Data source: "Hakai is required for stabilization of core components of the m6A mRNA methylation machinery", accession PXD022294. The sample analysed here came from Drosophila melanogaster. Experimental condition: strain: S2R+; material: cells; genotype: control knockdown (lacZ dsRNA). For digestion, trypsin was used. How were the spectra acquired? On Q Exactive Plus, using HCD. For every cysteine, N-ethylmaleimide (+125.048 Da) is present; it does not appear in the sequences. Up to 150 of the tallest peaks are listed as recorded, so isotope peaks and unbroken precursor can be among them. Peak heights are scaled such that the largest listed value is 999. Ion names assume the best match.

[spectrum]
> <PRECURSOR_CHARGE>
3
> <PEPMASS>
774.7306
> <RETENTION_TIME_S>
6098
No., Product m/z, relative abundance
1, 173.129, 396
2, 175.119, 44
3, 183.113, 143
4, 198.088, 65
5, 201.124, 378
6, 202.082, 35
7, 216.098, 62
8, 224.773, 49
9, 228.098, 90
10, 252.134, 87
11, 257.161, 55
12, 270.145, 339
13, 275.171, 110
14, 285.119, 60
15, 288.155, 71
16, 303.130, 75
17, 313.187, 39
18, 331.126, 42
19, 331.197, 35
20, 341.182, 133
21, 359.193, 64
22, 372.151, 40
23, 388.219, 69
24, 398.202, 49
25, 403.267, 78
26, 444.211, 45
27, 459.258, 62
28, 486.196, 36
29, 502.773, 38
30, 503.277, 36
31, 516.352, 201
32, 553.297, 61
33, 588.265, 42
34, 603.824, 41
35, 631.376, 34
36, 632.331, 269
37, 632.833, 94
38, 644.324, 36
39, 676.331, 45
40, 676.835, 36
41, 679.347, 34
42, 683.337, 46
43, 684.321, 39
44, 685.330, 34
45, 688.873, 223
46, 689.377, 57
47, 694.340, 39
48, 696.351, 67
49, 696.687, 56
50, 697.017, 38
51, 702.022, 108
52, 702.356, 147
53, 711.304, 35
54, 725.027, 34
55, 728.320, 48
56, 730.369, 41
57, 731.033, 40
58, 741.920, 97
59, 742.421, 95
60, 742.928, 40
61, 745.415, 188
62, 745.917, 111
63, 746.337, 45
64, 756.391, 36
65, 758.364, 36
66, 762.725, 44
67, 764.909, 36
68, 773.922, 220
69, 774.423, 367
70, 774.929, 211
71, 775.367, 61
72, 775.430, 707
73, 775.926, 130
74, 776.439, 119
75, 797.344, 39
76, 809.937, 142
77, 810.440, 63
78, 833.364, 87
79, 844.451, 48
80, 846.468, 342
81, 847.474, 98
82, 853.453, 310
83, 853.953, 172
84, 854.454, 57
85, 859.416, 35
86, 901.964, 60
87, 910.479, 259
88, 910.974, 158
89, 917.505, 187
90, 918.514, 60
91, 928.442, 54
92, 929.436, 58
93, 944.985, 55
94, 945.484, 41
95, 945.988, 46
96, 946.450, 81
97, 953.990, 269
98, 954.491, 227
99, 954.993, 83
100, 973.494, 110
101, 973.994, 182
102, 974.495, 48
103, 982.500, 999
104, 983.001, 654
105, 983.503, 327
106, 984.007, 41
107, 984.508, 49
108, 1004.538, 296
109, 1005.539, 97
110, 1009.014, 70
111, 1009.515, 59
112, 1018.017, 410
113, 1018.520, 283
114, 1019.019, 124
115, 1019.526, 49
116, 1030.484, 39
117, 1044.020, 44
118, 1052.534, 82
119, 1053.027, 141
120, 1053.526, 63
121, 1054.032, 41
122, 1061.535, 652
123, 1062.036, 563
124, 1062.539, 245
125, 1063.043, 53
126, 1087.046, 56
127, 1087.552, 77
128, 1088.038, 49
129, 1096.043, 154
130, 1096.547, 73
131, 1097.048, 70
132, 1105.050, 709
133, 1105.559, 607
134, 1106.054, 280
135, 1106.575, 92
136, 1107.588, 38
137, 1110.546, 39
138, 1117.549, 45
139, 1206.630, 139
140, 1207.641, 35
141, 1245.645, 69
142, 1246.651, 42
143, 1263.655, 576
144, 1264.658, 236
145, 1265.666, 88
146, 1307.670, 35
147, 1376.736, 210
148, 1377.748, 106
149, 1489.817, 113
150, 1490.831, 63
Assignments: 275.171 [y2], 403.267 [y3], 516.352 [y4], 631.376 [y5], 388.219 [y7(2+)], 846.468 [y8], 917.505 [y9], 459.258 [y9(2+)], 1004.538 [y10], 502.773 [y10(2+)], 553.297 [y11(2+)], 1206.630 [y12], 603.824 [y12(2+)], 1263.655 [y13], 632.331 [y13(2+)], 1376.736 [y14], 688.873 [y14(2+)], 1489.817 [y15], 745.415 [y15(2+)], 809.937 [y16(2+)], 853.453 [y17(2+)], 910.479 [y18(2+)], 953.990 [y19(2+)], 982.500 [y20(2+)], 1018.017 [y21(2+)], 1061.535 [y22(2+)], 1105.050 [y23(2+)], 201.124 [b2], 288.155 [b3], 359.193 [b4], 833.364 [b9], 946.450 [b10], 257.161 [y2-H2O], 1245.645 [y13-H2O], 844.451 [y17-H2O(2+)], 901.964 [y18-NH3(2+)], 944.985 [y19-H2O(2+)], 973.494 [y20-H2O(2+)], 973.994 [y20-NH3(2+)], 1009.014 [y21-H2O(2+)], 1052.534 [y22-H2O(2+)], 1053.027 [y22-NH3(2+)], 1096.043 [y23-H2O(2+)], 183.113 [b2-H2O], 270.145 [b3-H2O], 341.182 [b4-H2O], 398.202 [b5-H2O], 928.442 [b10-H2O], 173.129 [a2], 331.197 [a4], 198.088 [SAG-H2O internal], 202.082 [SN internal], 216.098 [SAG internal], 303.130 [SSAG internal], 331.126 [NSE internal], 444.211 [NSEL internal], 503.277 [y10(2+)+i], 632.833 [y13(2+)+i], 689.377 [y14(2+)+i], 745.917 [y15(2+)+i], 810.440 [y16(2+)+i], 847.474 [y8+i], 853.953 [y17(2+)+i], 854.454 [y17(2+)+2i], 910.974 [y18(2+)+i], 918.514 [y9+i], 945.484 [y19-H2O(2+)+i], 945.988 [y19-H2O(2+)+2i], 954.491 [y19(2+)+i], 954.993 [y19(2+)+2i], 974.495 [y20-NH3(2+)+i], 983.001 [y20(2+)+i], 983.503 [y20(2+)+2i], 984.007 [y20(2+)+3i], 1005.539 [y10+i], 1009.515 [y21-H2O(2+)+i], 1018.520 [y21(2+)+i], 1019.019 [y21(2+)+2i], 1019.526 [y21(2+)+3i], 1053.526 [y22-NH3(2+)+i], 1054.032 [y22-NH3(2+)+2i], 1062.036 [y22(2+)+i], 1062.539 [y22(2+)+2i], 1063.043 [y22(2+)+3i], 1096.547 [y23-H2O(2+)+i], 1097.048 [y23-H2O(2+)+2i], 1105.559 [y23(2+)+i], 1106.054 [y23(2+)+2i], 1207.641 [y12+i], 1246.651 [y13-H2O+i], 1264.658 [y13+i], 1265.666 [y13+2i], 1377.748 [y14+i], 1490.831 [y15+i]
Likeliest peptide: ISSAGSNSELLGTTSAAGSDLKQK
Posterior probability: 99%
Monoisotopic mass: 2321.1710 Da
Explained intensity: 78%
Bonds covered: 21 of 23
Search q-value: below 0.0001
Protein: Protein lava lamp (lva, Q8MSS1)
Residues: 2659-2682
Order taken from the database: G18-S19, Q23-K24